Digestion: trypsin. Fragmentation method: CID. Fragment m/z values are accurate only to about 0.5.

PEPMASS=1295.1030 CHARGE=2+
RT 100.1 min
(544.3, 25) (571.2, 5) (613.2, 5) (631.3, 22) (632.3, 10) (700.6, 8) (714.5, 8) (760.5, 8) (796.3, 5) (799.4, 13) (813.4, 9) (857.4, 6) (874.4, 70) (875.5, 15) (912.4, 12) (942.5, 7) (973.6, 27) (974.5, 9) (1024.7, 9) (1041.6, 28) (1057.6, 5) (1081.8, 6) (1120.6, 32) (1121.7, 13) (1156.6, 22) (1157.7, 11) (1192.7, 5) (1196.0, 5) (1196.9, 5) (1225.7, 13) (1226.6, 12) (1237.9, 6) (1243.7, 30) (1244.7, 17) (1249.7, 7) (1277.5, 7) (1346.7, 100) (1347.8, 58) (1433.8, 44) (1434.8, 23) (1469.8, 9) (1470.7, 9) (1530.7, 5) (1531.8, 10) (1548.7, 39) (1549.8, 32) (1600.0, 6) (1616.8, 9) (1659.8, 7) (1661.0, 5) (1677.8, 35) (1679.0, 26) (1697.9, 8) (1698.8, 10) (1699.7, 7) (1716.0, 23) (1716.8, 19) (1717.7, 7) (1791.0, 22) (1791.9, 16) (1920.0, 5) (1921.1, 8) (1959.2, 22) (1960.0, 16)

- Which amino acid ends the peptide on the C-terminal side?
  Residue: lysine (K).

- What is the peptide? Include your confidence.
  VVEVNEELEDSPEFVNESPYEK[Label:13C(6)15N(2)]
Confidence: 0.99

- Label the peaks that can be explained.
  544.3 → y4
631.3 → y5
760.5 → y6
874.4 → y7
973.6 → y8
1120.6 → y9
1249.7 → y10
1346.7 → y11
1433.8 → y12
1548.7 → y13
1677.8 → y14
1791.0 → y15
1920.0 → y16
1196.0 → y20++
799.4 → b7
1041.6 → b9
1156.6 → b10
1243.7 → b11
1469.8 → b13
1616.8 → b14
1716.0 → b15
857.4 → y7-NH3
1530.7 → y13-H2O
1531.8 → y13-NH3
1659.8 → y14-H2O
1024.7 → b9-NH3
1697.9 → b15-H2O
1698.8 → b15-NH3
632.3 → y5 iso1
875.5 → y7 iso1
974.5 → y8 iso1
1121.7 → y9 iso1
1157.7 → b10 iso1
1244.7 → b11 iso1
1347.8 → y11 iso1
1434.8 → y12 iso1
1470.7 → b13 iso1
1549.8 → y13 iso1
1661.0 → y14-H2O iso1
1679.0 → y14 iso1
1699.7 → b15-NH3 iso1
1716.8 → b15 iso1
1791.9 → y15 iso1

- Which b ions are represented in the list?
  b7, b9, b10, b11, b13, b14 and b15.